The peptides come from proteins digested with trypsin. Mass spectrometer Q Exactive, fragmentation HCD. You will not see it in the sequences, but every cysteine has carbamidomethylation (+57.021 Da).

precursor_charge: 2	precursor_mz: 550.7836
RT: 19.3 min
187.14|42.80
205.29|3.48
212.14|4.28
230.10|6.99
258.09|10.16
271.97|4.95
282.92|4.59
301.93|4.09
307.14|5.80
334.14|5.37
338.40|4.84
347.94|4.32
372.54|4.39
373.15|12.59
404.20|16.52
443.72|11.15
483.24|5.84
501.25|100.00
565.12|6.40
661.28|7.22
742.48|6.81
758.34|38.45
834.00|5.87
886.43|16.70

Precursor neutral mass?
1099.553 Da, found by subtracting 1.00728 from the m/z and multiplying the difference by 2.

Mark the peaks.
{"307.14": "y2 +CK", "404.20": "y3 +P", "501.25": "y4 +P", "661.28": "y5 +C", "758.34": "y6 +P", "886.43": "y7 +K", "443.72": "y7 2+", "483.24": "y4-H2O", "187.14": "a2", "230.10": "int. PC-CO", "258.09": "int. PC"}

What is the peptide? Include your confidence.
TIKPCPPCK - 0.99

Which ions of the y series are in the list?
y2, y3, y4, y5, y6 and y7.

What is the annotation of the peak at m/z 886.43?
The m/z 886.43 peak is y7, meaning the last 7 residues (KPCPPCK), charge 1+.

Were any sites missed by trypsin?
No, none.